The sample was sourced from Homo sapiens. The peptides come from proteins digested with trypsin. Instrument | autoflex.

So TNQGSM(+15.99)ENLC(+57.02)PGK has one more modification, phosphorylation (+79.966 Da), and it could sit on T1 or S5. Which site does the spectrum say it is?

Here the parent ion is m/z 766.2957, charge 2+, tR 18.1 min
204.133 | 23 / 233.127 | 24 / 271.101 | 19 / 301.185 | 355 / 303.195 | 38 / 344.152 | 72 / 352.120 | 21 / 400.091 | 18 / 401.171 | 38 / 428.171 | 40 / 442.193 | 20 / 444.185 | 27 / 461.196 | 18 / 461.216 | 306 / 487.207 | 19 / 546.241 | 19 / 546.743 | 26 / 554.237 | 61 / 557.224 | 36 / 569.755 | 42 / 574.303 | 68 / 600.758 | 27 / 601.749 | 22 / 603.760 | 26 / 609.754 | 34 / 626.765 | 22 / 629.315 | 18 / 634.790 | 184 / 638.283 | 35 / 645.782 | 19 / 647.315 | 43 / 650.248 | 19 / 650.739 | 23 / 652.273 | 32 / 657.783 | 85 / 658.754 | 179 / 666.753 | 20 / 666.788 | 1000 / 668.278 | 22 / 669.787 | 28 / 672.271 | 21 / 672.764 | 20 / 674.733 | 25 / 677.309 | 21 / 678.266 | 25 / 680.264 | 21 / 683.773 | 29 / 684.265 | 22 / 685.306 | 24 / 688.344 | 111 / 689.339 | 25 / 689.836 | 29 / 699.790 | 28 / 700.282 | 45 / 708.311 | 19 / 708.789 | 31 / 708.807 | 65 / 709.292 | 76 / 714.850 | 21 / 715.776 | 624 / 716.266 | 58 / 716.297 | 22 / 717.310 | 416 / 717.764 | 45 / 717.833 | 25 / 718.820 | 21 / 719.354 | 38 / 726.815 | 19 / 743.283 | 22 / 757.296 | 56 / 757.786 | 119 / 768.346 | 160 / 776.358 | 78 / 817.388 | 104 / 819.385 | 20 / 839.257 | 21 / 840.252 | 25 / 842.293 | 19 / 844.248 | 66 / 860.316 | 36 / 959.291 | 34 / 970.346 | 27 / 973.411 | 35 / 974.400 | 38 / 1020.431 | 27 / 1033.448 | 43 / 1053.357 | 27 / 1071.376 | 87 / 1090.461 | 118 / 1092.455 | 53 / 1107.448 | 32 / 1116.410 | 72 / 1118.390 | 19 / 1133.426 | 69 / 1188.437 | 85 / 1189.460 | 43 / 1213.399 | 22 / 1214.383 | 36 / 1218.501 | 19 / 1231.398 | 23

The location is S5: TNQGS(+79.97)M(+15.99)ENLC(+57.02)PGK. A modification at S5 accounts for y11^2 at 658.754, y12^2 at 715.776 and y10 at 1188.437, whereas one at T1 does not.

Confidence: very strong
Fragment matches:
- y2, 204.133
- y3, 301.185
- b3, 344.152
- b4, 401.171
- y4-NH3, 444.185
- y4, 461.216
- y5, 574.303
- y11-H3PO4^2, 609.754
- y11-NH3^2, 650.248
- y11^2, 658.754
- y12-H3PO4^2, 666.788
- y12-CH4SO^2, 683.773
- y6, 688.344
- y12^2, 715.776
- precursor-H3PO4^2, 717.310
- precursor-H2O^2, 757.296
- precursor-NH3^2, 757.786
- y7, 817.388
- b7, 844.248
- b8-H3PO4, 860.316
- b9-H3PO4, 973.411
- y9-H3PO4, 1033.448
- b9-H2O, 1053.357
- b9, 1071.376
- y10-H3PO4, 1090.461
- b10-H3PO4, 1133.426
- y10, 1188.437
- b10-H2O, 1213.399
- b10-NH3, 1214.383
- y11-H3PO4, 1218.501
- b10, 1231.398